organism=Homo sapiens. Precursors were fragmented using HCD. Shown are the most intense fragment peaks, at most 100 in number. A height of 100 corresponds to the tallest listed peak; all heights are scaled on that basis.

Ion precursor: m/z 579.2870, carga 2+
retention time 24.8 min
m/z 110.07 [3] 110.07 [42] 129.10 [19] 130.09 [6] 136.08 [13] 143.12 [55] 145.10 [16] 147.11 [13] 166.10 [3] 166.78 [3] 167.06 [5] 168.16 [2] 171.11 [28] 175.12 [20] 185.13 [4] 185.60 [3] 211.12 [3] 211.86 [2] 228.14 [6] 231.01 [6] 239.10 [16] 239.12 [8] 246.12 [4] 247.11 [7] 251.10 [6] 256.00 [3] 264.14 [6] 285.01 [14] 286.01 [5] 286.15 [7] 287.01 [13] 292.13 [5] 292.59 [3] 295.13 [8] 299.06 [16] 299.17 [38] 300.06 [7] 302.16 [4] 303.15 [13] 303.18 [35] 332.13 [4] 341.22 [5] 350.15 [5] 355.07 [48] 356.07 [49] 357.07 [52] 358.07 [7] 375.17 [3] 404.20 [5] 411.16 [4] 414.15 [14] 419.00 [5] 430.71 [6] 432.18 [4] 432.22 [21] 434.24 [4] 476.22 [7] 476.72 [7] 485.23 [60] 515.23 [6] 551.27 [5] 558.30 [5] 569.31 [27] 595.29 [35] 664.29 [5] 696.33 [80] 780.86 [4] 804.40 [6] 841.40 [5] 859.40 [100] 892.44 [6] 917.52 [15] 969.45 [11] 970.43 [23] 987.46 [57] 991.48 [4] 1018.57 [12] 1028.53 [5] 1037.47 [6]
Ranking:
1. AVQYTYEQR (99%)
Chemical formula: C51H76N14O17 | Monoisotopic mass: 1156.5513 Da | Precursor error: +7.0 ppm | Share of listed intensity explained: 50% | Bond coverage: 7 of 8 | Organism: Homo sapiens | Stretches of unproven order: A1-V2
Interpreted peaks:
y6: 859.40
y5: 696.33
y7-18^2: 485.23
y7: 987.46
a2: 143.12
b3: 299.17
y2: 303.18
y4: 595.29
b2: 171.11
y7-17: 970.43
y3: 432.22
y1: 175.12
Y immonium: 136.08
y7-18: 969.45
y2-17: 286.15
int. VQ: 228.14
int. QY-28: 264.14
int. QY: 292.13